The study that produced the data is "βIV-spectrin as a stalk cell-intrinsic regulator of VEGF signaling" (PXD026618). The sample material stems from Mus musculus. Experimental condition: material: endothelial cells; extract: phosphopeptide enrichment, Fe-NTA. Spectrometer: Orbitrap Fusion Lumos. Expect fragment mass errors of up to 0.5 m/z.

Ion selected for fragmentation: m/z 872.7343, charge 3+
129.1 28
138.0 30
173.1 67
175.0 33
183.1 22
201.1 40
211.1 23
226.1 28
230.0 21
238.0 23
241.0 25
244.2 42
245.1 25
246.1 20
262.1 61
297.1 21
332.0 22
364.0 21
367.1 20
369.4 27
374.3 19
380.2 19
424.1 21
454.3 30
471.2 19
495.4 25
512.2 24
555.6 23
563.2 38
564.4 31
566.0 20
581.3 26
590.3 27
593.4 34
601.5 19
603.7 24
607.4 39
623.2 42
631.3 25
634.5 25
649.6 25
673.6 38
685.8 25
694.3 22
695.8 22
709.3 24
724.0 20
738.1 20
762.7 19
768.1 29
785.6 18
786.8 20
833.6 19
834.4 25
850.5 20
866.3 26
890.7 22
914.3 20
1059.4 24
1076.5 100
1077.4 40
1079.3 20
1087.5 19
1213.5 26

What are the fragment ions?
* 173.1 = a2
* 175.0 = y1
* 183.1 = b2-18
* 201.1 = b2
* 262.1 = y2
* 563.2 = y5
* 593.4 = b12-18^2
* 607.4 = y11^2
* 623.2 = b7-98
* 785.6 = y15^2
* 866.3 = y8
* 1076.5 = y10
* 1077.4 = y10 iso1
* 1213.5 = y11

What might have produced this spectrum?
TVGT(ph)PGQDNPGVSLHPLSTDSVDSR
ID confidence: 0.95

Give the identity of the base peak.
Identity of m/z 1076.5: y10 - the last 10 residues (PLSTDSVDSR), charge 1+.

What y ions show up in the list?
y1, y2, y5, y8, y10, y11 and y15.